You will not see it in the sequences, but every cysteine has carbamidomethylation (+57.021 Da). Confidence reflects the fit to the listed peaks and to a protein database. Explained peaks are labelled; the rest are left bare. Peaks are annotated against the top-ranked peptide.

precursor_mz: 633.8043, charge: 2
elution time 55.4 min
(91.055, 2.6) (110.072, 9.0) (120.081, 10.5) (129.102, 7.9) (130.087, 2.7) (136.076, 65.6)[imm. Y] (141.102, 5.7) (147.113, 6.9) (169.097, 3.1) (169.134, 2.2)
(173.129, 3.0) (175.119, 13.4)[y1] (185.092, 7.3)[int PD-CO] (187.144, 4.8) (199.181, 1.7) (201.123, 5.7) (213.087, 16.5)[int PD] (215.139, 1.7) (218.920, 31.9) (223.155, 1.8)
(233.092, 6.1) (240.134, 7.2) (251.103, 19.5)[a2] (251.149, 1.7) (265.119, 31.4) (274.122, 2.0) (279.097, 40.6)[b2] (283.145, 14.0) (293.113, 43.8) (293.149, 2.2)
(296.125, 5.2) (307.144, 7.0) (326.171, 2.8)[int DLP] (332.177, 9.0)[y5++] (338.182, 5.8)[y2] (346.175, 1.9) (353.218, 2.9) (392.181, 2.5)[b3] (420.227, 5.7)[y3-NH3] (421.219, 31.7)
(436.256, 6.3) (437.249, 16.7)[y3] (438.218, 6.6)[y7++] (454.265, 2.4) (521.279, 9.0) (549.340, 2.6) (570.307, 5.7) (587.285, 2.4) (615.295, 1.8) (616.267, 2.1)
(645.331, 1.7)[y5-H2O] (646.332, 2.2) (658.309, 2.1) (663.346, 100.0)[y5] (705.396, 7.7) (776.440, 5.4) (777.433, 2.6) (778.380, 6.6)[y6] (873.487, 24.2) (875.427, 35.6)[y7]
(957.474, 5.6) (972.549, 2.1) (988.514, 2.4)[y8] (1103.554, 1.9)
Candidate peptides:
1. YDLPDPEVYR - confident
Modified residues: none
Chemical formula: C58H83N13O19
Share of listed intensity explained: 51%
Bond coverage: 7 of 9
Neutral mass: 1265.594 Da
Order not fixed by the main ion series: Y1-D2, P6-E7
Likely interfering peptide: YEVPAAITLCK, charge 2, m/z 632.84; its peaks: y1 147.113, b2 293.113, y2 307.144, y4 521.279, y6 705.396, y8 873.487, y9 972.549

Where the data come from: The specimen is from Drosophila melanogaster. The sample: material: flight muscle. Digestion was done with trypsin. Fragment spectra were generated by HCD and measured on Q Exactive HF.